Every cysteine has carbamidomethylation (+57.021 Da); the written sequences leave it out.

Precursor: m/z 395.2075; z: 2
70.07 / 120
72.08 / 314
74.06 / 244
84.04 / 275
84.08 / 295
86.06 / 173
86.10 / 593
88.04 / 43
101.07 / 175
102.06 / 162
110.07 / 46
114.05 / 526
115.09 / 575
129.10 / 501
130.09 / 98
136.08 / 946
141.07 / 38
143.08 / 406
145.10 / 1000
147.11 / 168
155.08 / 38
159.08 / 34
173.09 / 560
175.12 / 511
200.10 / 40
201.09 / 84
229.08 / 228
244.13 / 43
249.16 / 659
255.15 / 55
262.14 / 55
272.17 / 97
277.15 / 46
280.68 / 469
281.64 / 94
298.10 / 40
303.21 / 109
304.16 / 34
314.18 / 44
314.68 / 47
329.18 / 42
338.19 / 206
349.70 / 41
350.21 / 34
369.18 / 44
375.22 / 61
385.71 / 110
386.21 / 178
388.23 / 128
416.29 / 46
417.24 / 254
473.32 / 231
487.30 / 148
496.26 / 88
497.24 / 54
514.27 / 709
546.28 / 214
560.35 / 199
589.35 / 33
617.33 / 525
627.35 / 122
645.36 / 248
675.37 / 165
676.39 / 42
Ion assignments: 74.06 [a1], 84.04 [imm(E-H2O)], 86.10 [imm(L/I)], 102.06 [imm(E)], 145.10 [a2], 155.08 [b2-H2O], 173.09 [b2], 175.12 [y1], 244.13 [b3], 304.16 [y2], 417.24 [y3], 546.28 [y4], 617.33 [y5]
Candidate: TAAEIER
Est. probability: 0.90
Could also be: ATAELER, 0.10
Different peptides fit this precursor.
Modified residues: none | Formula: C32H56N10O13 | Monoisotopic mass: 788.4028 Da | Error: -3.0 ppm | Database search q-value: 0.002 | Source protein: Cytochrome b-c1 complex subunit Rieske, mitochondrial (100114128, A0A7M6UG90) | Protein positions: 182-188 | Organism: Nasonia vitripennis | Stretches of unproven order: T1-A2

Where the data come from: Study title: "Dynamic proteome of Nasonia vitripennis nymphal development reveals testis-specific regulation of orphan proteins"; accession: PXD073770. Taxonomy: Nasonia vitripennis. Proteins were digested with trypsin. Acquired on Q Exactive HF.